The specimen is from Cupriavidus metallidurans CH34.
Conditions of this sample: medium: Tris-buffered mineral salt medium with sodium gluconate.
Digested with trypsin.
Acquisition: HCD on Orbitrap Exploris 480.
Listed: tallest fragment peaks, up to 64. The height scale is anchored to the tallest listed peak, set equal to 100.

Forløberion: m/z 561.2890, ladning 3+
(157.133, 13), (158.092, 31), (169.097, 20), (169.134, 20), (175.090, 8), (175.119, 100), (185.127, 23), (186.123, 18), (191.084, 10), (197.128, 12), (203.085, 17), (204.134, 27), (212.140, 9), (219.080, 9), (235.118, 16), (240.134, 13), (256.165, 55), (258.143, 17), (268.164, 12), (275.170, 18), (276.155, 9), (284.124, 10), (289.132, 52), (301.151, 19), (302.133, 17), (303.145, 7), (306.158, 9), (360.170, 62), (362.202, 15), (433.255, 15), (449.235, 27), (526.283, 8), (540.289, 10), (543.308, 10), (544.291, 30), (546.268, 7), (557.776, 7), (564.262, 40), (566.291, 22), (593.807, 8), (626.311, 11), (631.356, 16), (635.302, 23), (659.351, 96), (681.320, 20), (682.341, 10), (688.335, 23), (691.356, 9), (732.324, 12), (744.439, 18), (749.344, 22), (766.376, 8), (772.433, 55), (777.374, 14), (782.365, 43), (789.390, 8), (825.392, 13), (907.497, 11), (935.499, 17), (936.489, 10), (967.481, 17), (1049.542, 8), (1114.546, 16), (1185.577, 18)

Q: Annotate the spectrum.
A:
175.119	y1+ +R
566.291	y4+ +EYV
681.320	y5+ +D
782.365	y6+ +T
967.481	y7+ +K(+57.02)
1114.546	y8+ +F
557.776	y8++
1185.577	y9+ +A
691.356	y11++ +PV
777.374	y13++ +GD
186.123	b2+ +KG
301.151	b3+ +D
158.092	y1-NH3+
682.341	y11-H2O++
169.097	b2-NH3+
284.124	b3-NH3+
240.134	b5-H2O++
268.164	int(PVA)

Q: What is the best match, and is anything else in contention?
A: KGDPVAFK(+57.02)TDEYVR (0.90)

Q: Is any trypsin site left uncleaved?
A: Uncut after K1; total 1.